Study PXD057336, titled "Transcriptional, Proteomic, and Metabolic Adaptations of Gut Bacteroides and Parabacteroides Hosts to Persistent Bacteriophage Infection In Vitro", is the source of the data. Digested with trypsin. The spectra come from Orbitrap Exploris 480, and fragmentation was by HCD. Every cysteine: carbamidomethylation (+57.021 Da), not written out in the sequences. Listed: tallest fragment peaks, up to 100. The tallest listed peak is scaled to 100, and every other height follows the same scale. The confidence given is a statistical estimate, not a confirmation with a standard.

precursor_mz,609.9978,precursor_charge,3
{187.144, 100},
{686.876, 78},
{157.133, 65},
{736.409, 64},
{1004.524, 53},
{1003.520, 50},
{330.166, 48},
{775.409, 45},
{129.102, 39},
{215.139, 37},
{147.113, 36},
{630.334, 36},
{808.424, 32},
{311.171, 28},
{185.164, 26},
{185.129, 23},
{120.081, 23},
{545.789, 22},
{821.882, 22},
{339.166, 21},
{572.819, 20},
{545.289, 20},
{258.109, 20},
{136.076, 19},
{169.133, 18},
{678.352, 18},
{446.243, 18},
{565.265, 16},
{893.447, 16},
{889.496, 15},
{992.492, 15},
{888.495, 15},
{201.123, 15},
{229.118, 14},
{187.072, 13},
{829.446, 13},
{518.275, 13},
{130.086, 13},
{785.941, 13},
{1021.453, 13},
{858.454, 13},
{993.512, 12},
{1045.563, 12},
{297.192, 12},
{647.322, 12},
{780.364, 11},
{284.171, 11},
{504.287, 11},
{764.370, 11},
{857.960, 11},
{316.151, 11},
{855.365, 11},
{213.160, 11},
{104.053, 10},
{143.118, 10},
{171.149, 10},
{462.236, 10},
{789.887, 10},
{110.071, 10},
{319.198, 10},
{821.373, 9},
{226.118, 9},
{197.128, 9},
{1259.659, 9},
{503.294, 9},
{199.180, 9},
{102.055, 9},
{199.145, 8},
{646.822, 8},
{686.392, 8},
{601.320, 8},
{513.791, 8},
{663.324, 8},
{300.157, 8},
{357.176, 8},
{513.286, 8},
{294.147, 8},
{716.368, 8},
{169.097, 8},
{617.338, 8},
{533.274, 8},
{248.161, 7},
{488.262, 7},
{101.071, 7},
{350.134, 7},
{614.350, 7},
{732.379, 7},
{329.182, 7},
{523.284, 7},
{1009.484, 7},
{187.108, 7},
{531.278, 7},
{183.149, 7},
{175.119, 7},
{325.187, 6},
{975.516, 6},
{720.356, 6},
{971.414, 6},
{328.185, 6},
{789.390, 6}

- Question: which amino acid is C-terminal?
  Lysine, K.

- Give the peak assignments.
  147.113 y1, 248.161 y2, 319.198 y3, 531.278 y5, 1045.563 y10, 523.284 y10(2+), 572.819 y11(2+), 1259.659 y12, 686.876 y13(2+), 736.409 y14(2+), 785.941 y15(2+), 187.072 b2, 258.109 b3, 357.176 b4, 129.102 y1-H2O, 130.086 y1-NH3, 339.166 b4-H2O, 102.055 a1, 329.182 a4, 328.185 internal VID

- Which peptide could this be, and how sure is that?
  {"EGAVVIDVGTTRVPDATK": "99%"}
Apparently also in the isolation window: TLDISAVSFHK, charge 2, m/z 609.33; its peaks: 215.139 b2, 284.171 y2, 330.166 b3, 518.275 y4, 601.320 b6, 617.338 y5, 775.409 y7, 888.495 y8, 1003.520 y9